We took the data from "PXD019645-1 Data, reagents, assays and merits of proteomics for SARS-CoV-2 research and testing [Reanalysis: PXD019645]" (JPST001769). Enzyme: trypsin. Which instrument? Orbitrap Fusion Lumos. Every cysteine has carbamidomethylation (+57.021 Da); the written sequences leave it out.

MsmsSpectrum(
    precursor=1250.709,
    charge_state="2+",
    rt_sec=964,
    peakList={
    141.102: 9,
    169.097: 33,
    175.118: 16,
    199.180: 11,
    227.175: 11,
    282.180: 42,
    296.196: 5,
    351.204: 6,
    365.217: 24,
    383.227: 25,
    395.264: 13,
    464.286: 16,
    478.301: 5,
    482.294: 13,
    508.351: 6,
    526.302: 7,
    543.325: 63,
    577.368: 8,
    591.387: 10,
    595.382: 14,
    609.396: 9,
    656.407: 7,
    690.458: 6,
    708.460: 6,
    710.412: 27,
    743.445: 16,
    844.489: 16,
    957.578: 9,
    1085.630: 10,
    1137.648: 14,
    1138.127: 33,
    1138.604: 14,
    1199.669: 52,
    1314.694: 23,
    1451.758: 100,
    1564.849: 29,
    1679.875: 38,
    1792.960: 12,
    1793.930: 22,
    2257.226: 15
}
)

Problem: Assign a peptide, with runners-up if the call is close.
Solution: LLPALTVLDIHDNQLTSLPSAIR [0.99]

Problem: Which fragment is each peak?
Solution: {"y1": 175.118, "y5": 543.325, "y6": 656.407, "y7": 743.445, "y8": 844.489, "y9": 957.578, "y10": 1085.630, "y11": 1199.669, "y12": 1314.694, "y13": 1451.758, "y14": 1564.849, "y15": 1679.875, "y16": 1792.960, "b2": 227.175, "b4": 395.264, "b5": 508.351, "b6": 609.396, "b7": 708.460, "y5-NH3": 526.302, "y21-NH3": 2257.226, "b6-H2O": 591.387, "b7-H2O": 690.458, "a2": 199.180, "internal PA-CO": 141.102, "internal PA": 169.097, "internal LPA": 282.180, "internal PALT": 383.227, "internal PALTV": 482.294, "internal PALTVL": 595.382}

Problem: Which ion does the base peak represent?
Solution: The peak at m/z 1451.758 belongs to y13, i.e. the last 13 residues (HDNQLTSLPSAIR), charge 1+.

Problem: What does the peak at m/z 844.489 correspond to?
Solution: m/z 844.489: y8, the last 8 residues (TSLPSAIR), charge 1+.

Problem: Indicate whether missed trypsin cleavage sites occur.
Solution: No site was missed.